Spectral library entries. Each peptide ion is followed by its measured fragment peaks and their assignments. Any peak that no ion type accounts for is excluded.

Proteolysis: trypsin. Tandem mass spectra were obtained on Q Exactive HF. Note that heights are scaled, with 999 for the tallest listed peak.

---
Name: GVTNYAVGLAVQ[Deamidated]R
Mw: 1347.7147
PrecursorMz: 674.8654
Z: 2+
mz_array: [157.096, 175.118, 216.096, 242.148, 258.143, 379.159, 450.197, 474.265, 518.221, 587.346, 589.256, 644.369, 743.437, 814.474, 977.536, 1091.583, 1192.627]
intensity_array: [129, 140, 158, 119, 72, 53, 24, 150, 46, 44, 26, 999, 708, 972, 344, 142, 54]
annotation: ["b2", "y1", "int. TN", "int. GLA", "b3", "int. TNY", "int. TNYA", "y4", "b5-NH3", "y5", "b6-NH3", "y6", "y7", "y8", "y9", "y10", "y11"]
Certainty: 95%

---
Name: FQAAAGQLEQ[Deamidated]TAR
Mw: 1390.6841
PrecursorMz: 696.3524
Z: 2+
mz_array: [175.118, 259.107, 276.133, 347.170, 418.208, 605.289, 718.369, 903.451, 974.486, 1045.526, 1116.560]
intensity_array: [387, 148, 738, 311, 41, 133, 208, 583, 455, 247, 999]
annotation: ["y1", "b2-NH3", "b2", "b3", "b4", "y5", "y6", "y8", "y9", "y10", "y11"]
Certainty: 90%

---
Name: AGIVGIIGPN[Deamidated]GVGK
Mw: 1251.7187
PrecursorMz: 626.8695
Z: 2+
mz_array: [143.118, 147.112, 171.113, 185.165, 213.159, 214.154, 242.149, 270.181, 360.224, 370.245, 398.240, 475.249, 572.303, 629.325, 742.410, 855.497, 912.512]
intensity_array: [98, 98, 50, 187, 119, 262, 999, 49, 195, 50, 195, 104, 335, 656, 555, 47, 548]
annotation: ["int. GI-CO", "y1", "int. GI", "int. IV-CO", "int. IV", "a3", "b3", "int. GIV", "y4", "a5", "b5", "y5", "y6", "y7", "y8", "y9", "y10"]
Certainty: 98%